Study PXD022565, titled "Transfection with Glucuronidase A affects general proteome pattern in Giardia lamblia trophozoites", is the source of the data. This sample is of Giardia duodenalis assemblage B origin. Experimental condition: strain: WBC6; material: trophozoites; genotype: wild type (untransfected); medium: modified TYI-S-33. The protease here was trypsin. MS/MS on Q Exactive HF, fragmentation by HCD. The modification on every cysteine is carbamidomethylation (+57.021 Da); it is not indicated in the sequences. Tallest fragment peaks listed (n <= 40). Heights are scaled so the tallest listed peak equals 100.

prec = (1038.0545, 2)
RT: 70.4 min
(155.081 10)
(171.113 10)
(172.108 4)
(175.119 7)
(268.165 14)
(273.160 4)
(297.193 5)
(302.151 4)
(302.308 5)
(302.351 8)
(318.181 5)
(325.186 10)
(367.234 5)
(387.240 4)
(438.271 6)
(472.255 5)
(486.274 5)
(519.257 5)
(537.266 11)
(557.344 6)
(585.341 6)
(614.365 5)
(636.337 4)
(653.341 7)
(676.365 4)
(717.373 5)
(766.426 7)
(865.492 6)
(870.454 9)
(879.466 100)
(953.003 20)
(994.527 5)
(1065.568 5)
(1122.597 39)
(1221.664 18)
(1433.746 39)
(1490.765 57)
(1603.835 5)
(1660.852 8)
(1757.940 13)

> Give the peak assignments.
879.466 y(17)(2+), 1490.765 y(14), 1122.597 y(10), 1433.746 y(13), 953.003 y(18)(2+), 1221.664 y(11), 268.165 internal PGL, 1757.940 y(17), 537.266 internal PGLGPD, 155.081 internal PG, 325.186 internal PGLG, 171.113 b(2), 870.454 y(17)-H2O(2+), 1660.852 y(16), 653.341 y(5), 766.426 y(6), 175.119 y(1), 865.492 y(7), 557.344 a(6), 585.341 b(6), 1603.835 y(15), 1065.568 y(9), 994.527 y(8), 318.181 b(3), 472.255 b(5), 717.373 y(13)(2+), 302.151 internal FPG

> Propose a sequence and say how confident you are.
VAFPGLGPDVGAEVLSMFLR
Probability correct: 0.99

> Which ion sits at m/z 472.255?
The signal at m/z 472.255 is annotated b(5): the first 5 residues (VAFPG), charge 1+.

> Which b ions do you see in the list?
b2, b3, b5 and b6.

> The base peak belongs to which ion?
m/z 879.466 = y(17)(2+); the last 17 residues (PGLGPDVGAEVLSMFLR), charge 2+.

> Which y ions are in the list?
y1, y5, y6, y7, y8, y9, y10, y11, y13, y14, y15, y16, y17 and y18.